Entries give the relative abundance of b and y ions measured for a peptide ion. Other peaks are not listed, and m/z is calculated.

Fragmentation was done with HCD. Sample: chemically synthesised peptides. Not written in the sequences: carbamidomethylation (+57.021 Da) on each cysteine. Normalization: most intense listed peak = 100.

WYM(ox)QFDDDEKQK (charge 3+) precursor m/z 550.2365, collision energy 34
147.113 (52) = y1
266.658 (17) = y4(2+)
275.171 (45) = y2
324.172 (19) = y5(2+)
350.150 (12) = b2
381.685 (38) = y6(2+)
403.266 (45) = y3
439.199 (14) = y7(2+)
497.185 (45) = b3
512.733 (14) = y8(2+)
532.309 (48) = y4
576.762 (10) = y9(2+)
625.244 (7) = b4
647.336 (52) = y5
650.280 (36) = y10(2+)
731.811 (29) = y11(2+)
762.363 (74) = y6
877.390 (100) = y7
1024.458 (79) = y8
1152.517 (21) = y9

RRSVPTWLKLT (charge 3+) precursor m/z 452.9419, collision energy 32
120.066 (10) = y1
200.624 (1) = b3(2+)
233.150 (9) = y2
250.159 (1) = b4(2+)
349.209 (4) = b6(2+)
361.245 (2) = y3
442.248 (35) = b7(2+)
498.791 (54) = b8(2+)
562.838 (100) = b9(2+)
619.380 (5) = b10(2+)
883.490 (4) = b7
996.574 (2) = b8

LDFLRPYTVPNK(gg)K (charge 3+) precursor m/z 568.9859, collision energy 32
147.113 (16) = y1
229.118 (16) = b2
300.677 (25) = y4(2+)
376.187 (3) = b3
389.251 (15) = y2
503.294 (8) = y3
503.771 (4) = b8(2+)
600.346 (100) = y4
608.844 (6) = y9(2+)
645.372 (6) = b5
665.385 (10) = y10(2+)
699.415 (4) = y5
738.920 (50) = y11(2+)
796.433 (45) = y12(2+)
905.488 (5) = b7
1006.536 (28) = b8
1060.579 (4) = y8
1105.604 (9) = b9

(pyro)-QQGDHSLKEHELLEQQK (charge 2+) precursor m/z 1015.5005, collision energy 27
275.171 (9) = y2
403.230 (18) = y3
532.273 (23) = y4
549.205 (16) = b5
636.237 (13) = b6
636.784 (2) = b11(2+)
645.357 (17) = y5
741.402 (4) = y12(2+)
749.321 (13) = b7
749.868 (7) = b13(2+)
758.441 (15) = y6
809.931 (100) = y13(2+)
814.389 (12) = b14(2+)
867.444 (3) = y14(2+)
877.416 (11) = b8
878.418 (28) = b15(2+)
887.483 (11) = y7
895.955 (4) = y15(2+)
942.448 (59) = b16(2+)
1024.542 (23) = y8
1143.518 (7) = b10
1153.585 (17) = y9
1272.560 (12) = b11
1281.680 (14) = y10
1385.644 (11) = b12
1394.764 (7) = y11
1481.796 (11) = y12
1498.729 (17) = b13
1627.771 (12) = b14
1755.830 (5) = b15

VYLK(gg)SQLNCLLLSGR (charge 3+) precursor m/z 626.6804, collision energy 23
175.119 (3) = y1
232.140 (6) = y2
263.139 (44) = b2
273.174 (4) = y5(2+)
319.172 (25) = y3
376.223 (10) = b3
409.731 (8) = y7(2+)
417.229 (2) = b6(2+)
432.257 (43) = y4
466.753 (6) = y8(2+)
473.771 (3) = b7(2+)
523.295 (6) = y9(2+)
530.793 (6) = b8(2+)
545.341 (53) = y5
587.324 (3) = y10(2+)
610.808 (15) = b9(2+)
618.361 (8) = b4
630.840 (10) = y11(2+)
658.425 (21) = y6
667.350 (12) = b10(2+)
705.393 (3) = b5
723.892 (9) = b11(2+)
751.909 (42) = y12(2+)
808.451 (100) = y13(2+)
818.455 (19) = y7
823.950 (5) = b13(2+)
833.452 (11) = b6
889.983 (18) = y14(2+)
932.498 (15) = y8
946.536 (8) = b7
1045.582 (6) = y9
1220.609 (4) = b9
1260.673 (4) = y11
1333.693 (3) = b10

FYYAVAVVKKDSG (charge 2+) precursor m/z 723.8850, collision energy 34
163.071 (4) = y2
311.139 (100) = b2
402.235 (5) = y8(2+)
406.193 (38) = y4
451.769 (7) = y9(2+)
474.202 (49) = b3
487.287 (10) = y10(2+)
534.288 (55) = y5
545.239 (26) = b4
568.819 (13) = y11(2+)
633.357 (37) = y6
650.351 (9) = y12(2+)
732.425 (27) = y7
803.462 (52) = y8
902.531 (26) = y9
973.568 (28) = y10
1136.631 (21) = y11